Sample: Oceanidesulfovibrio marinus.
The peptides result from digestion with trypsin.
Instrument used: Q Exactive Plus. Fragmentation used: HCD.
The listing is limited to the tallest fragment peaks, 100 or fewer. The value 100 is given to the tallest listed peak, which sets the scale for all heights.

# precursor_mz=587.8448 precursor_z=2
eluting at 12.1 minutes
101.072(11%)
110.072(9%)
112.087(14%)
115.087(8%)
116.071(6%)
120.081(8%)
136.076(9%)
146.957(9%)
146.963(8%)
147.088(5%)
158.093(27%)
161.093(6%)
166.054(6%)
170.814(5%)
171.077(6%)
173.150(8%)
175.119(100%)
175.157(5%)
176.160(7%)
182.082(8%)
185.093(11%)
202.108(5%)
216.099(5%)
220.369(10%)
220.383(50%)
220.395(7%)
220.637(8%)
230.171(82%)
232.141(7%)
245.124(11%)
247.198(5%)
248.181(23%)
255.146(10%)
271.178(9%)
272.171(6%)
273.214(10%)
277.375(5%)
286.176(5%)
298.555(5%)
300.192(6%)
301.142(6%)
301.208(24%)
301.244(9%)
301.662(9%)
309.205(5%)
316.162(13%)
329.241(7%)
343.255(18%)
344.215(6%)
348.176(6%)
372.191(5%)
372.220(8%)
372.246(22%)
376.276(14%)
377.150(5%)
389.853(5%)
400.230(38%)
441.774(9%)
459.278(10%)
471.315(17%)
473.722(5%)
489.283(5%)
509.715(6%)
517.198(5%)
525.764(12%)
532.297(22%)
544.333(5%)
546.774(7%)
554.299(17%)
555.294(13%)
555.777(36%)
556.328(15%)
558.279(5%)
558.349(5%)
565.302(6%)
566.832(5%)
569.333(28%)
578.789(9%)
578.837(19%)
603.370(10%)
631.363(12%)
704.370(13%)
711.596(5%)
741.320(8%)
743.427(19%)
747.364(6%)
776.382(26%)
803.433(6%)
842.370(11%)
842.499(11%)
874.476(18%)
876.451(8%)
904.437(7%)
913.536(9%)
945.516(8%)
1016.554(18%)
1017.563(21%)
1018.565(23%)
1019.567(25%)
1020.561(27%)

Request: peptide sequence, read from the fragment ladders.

Converting the precursor at m/z 587.8448 (2+) to neutral mass gives 1173.675 Da.

y fragments, read from the C-terminus, starting with one water and one proton (19.018):
y1 175.119: +156.101 = R
y(n) 489.283: +314.164 = an unassigned stretch
y(n) 704.370: +215.087 = a gap that may be N + T, or Q + S (this step gives no order)
y(n) 803.433: +99.063 = V
y(n) 874.476: +71.043 = A
Final y -> MH+: 300.21 = A with the terminal +229.16

Here is the b series, read from the N-terminus and starting from a proton (1.007):
b1 301.208: +300.201 = A with the terminal +229.16
b2 372.246: +71.038 = A
b3 471.315: +99.069 = V
b4 558.349: +87.034 = S
b6 743.427: +185.078 = a gap that may be A + N, or G + Q (this step gives no order)
b7 842.499: +99.072 = V
b8 913.536: +71.037 = A
From the final b ion to the whole peptide (MH+ minus water): 243.14 = a gap that may be R + S (this step gives no order)

Between the cleavages of b 558.349 and y 489.283, by the precursor mass: 128.06 = Q
Between the cleavages of b 743.427 and y 489.283, by the precursor mass: 57.02 = G
Between the cleavages of b 913.536 and y 175.119, by the precursor mass: 87.03 = S

Answer: the peptide is [TMT6plex]-AAVSQGVASR, with calculated mass 1173.667 Da.

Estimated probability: 90%
Fragment assignments: {"Q immonium": 101.07, "R-NH3 immonium": 112.09, "y1-NH3": 158.09, "y1": 175.12, "tag ion": 230.17, "y2-NH3": 245.12, "a1": 273.21, "b1": 301.21, "y3-NH3": 316.16, "int. VSQG": 372.19, "b2": 372.25, "b3": 471.32, "y5": 489.28, "b4": 558.35, "p-H2O(2+)": 578.84, "y7": 704.37, "b6": 743.43, "y8": 803.43, "b7": 842.50, "y9": 874.48, "b8": 913.54}